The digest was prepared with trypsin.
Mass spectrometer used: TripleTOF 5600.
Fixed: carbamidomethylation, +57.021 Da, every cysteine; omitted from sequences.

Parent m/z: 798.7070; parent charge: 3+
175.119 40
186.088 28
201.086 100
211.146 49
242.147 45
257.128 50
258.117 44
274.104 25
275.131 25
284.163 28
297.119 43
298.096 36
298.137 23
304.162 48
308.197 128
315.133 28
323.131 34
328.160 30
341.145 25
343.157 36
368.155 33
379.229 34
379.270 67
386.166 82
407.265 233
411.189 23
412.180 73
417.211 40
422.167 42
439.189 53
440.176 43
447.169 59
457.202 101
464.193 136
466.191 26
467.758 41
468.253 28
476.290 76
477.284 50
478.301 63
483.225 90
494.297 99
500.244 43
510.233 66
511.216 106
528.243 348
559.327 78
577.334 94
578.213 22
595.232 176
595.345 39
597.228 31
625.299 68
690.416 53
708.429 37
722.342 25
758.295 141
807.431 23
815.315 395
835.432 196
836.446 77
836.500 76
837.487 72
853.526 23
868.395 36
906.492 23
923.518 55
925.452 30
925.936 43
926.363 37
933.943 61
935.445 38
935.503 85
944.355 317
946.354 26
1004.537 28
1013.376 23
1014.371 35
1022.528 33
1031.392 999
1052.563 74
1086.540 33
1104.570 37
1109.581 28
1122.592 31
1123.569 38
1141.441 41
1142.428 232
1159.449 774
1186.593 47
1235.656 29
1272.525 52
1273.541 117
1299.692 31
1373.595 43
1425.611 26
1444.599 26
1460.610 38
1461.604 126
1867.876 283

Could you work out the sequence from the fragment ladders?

Precursor m/z 798.7070, charge 3+, neutral mass 2393.099 Da.

y series, reading in from the C-terminus, initial value water plus a proton (19.018):
y1 175.119: +156.101 = R
y2 304.162: +129.043 = E
y3 464.193: +160.031 = C(+57.02)
y4 595.232: +131.039 = M
y5 758.295: +163.063 = Y
y6 815.315: +57.020 = G
y7 944.355: +129.040 = E
y8 1031.392: +87.037 = S
y9 1159.449: +128.057 = Q
y10 1272.525: +113.076 = L/I
y12 1460.610: +188.085 = possibly S + T
The last y ion falls 933.50 short of MH+, which corresponds to a gap, left open

Beginning at a proton (1.007), read the b ions from the N-terminus:
b2 201.086: +200.079 = possibly A + E
b4 386.166: +185.080 = possibly A + N, or G + Q
b5 457.202: +71.036 = A
b6 528.243: +71.041 = A
b7 625.299: +97.056 = P
b8 722.342: +97.043 = P
b9 835.432: +113.090 = L/I
b ion 1122.592: +287.160 = possibly M + R
b ion 1235.656: +113.064 = L/I

Given the precursor mass, the b ion at 835.432 and the y ion at 1460.610 break bonds that are 99.07 apart: V

Sequence with mass gaps: <gap 200.079><gap 185.080>AAPPLV<gap 188.085>LQSEGYMCER. Read L as L or I.

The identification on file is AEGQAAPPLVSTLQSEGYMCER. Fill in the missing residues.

200.079 = AE (calculated 200.080)
185.080 = GQ (calculated 185.080)
188.085 = ST (calculated 188.080)
Its calculated mass is 2393.099 Da, and the precursor gives 2393.099.

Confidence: confident, 99%
Peaks accounted for:
1031.392: y_8
1159.449: y_9
815.315: y_6
528.243: b_6
944.355: y_7
407.265: internal PPLV
1142.428: y_9-NH3
835.432: b_9
595.232: y_4
758.295: y_5
464.193: y_3
308.197: internal PPL
511.216: b_6-NH3
457.202: b_5
201.086: b_2
494.297: internal PPLVS
386.166: b_4
625.299: b_7
510.233: b_6-H2O
933.943: y_16++
447.169: y_3-NH3
439.189: b_5-H2O
1272.525: y_10
211.146: internal PL
304.162: y_2
242.147: internal LQ
1373.595: y_11
440.176: b_5-NH3
500.244: a_6
1141.441: y_9-H2O
175.119: y_1
595.345: internal PPLVST
1460.610: y_12
926.363: y_7-H2O
1104.570: b_12-H2O
1014.371: y_8-NH3
368.155: b_4-H2O
1122.592: b_12
328.160: internal GQAA
1235.656: b_13
186.088: internal GQ
722.342: b_8
274.104: internal SEG
1013.376: y_8-H2O
807.431: a_9
578.213: y_4-NH3